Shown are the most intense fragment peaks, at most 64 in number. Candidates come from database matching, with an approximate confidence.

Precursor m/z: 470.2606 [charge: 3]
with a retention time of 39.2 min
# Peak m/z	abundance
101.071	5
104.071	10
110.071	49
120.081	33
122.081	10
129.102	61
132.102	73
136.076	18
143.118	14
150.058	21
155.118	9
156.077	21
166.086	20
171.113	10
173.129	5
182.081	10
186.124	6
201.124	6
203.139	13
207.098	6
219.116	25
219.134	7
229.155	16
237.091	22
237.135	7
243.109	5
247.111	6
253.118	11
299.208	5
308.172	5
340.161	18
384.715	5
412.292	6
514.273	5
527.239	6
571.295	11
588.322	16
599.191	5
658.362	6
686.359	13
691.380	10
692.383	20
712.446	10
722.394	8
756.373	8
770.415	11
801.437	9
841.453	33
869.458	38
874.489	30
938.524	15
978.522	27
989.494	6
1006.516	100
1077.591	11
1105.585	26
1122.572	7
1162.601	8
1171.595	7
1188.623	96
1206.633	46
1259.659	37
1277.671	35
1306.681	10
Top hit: SARAAGGQGLHVTAL
Probability: 99%
PTMs: none; Elemental formula: C59H101N21O19; Explained intensity: 53%; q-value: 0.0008; Protein's organism: Homo sapiens; Neutral mass: 1407.760 Da
Ion assignments: 132.102: y1, 203.139: y2, 514.273: b6, 571.295: b7, 756.373: b9, 869.458: b10, 1006.516: b11, 1105.585: b12, 1206.633: b13, 1277.671: b14, 989.494: b11-NH3, 1188.623: b13-H2O, 1259.659: b14-H2O, 978.522: a11, 1077.591: a12, 143.118: int(GL-CO), 171.113: int(GL), 173.129: int(VT-CO), 201.124: int(VT), 237.135: int(HV), 243.109: int(GGQ), 308.172: int(GLH), 101.071: Q immonium, 110.071: H immonium

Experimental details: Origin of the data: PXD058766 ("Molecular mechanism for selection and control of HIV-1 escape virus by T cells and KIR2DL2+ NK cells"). Species listed for the study: Homo sapiens and Human immunodeficiency virus 1. Sample details: strain: CD4.221-C*12:02; material: B lymphoblastoid cells; treatment: HIV-1 NL4-3 PolV472A infection; genotype: virus Pol V472A mutant; time: 3 days post infection; extract: HLA class I peptides (W6/32 immunoprecipitation); fraction: odd fraction pool. No protease step here; the peptides were measured undigested. These spectra were measured on Q Exactive HF.